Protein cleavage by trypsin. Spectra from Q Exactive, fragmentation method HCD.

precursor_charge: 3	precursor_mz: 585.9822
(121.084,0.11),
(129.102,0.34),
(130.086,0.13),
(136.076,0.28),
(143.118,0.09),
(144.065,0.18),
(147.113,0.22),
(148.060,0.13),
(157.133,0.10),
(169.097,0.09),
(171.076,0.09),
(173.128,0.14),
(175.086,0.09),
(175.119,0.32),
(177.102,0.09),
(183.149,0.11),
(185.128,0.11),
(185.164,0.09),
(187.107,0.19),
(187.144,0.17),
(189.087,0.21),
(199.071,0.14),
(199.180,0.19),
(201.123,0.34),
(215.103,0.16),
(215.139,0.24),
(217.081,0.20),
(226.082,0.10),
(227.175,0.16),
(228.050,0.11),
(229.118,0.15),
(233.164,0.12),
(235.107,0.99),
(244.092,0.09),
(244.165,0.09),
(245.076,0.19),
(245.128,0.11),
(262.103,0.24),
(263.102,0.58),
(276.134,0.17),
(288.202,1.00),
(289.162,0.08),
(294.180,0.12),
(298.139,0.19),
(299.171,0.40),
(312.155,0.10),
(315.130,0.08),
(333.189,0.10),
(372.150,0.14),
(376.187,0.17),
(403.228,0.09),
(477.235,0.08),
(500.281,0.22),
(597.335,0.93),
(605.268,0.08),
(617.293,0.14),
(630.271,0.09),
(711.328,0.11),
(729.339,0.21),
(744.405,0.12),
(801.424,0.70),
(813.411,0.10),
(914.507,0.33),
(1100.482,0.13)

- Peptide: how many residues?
  16 residues long.

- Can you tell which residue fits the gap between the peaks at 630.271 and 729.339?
  The gap is 99.068, which matches valine (V), residue mass 99.068.

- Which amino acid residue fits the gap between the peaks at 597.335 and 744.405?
  For a gap of 147.070, the match is phenylalanine (F), with residue mass 147.068.

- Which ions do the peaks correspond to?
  {"y2": 288.20, "y5": 597.34, "y7": 801.42, "y5++": 299.17, "y8": 914.51, "y1": 175.12, "y4": 500.28, "a2": 189.09, "b7": 729.34, "b2": 217.08, "b3-H2O": 298.14, "b2-H2O": 199.07, "y6": 744.41, "b7-H2O": 711.33, "y3": 403.23, "b6": 630.27, "internal EAN": 315.13}

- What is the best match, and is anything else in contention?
  DTVEANVLLGFPPDLR
Estimated probability: 99%
Alternatives: none close